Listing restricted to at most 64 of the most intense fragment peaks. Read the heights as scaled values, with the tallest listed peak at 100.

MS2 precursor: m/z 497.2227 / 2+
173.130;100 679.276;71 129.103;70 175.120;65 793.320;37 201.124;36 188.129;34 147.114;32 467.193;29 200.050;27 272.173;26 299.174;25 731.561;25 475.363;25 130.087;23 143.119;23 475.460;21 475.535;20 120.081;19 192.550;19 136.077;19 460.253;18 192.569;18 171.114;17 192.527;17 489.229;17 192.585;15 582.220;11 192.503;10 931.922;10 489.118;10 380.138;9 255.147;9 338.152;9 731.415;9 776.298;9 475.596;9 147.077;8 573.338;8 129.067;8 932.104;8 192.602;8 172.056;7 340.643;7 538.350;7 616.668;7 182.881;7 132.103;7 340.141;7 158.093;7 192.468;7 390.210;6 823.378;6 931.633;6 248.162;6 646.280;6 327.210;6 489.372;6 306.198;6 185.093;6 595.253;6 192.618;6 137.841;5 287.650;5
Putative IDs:
  SLNPDEM(diox)R (prob. 90%)
Formula: C38H64N12O17S
Calculated mass: 992.4233 Da
Share of listed intensity explained: 34%
Backbone bonds with an ion: 6 of 7
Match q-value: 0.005
Protein's organism: Homo sapiens
Labelled peaks: [(173.130, "a2"), (679.276, "y5"), (175.120, "y1"), (793.320, "y6"), (201.124, "b2"), (467.193, "y3"), (582.220, "y4"), (338.152, "y2"), (776.298, "y6-NH3"), (340.141, "y5++"), (158.093, "y1-NH3")]

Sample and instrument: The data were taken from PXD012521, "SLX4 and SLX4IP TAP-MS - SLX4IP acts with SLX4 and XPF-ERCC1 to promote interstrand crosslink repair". The biological material was derived from Homo sapiens. The sample: strain: HEK293T; material: cells; treatment: untreated; extract: tandem affinity purification (streptavidin and S-protein beads). The peptides result from digestion with trypsin. Mass spectrometer: Q Exactive. Fragmentation method: HCD.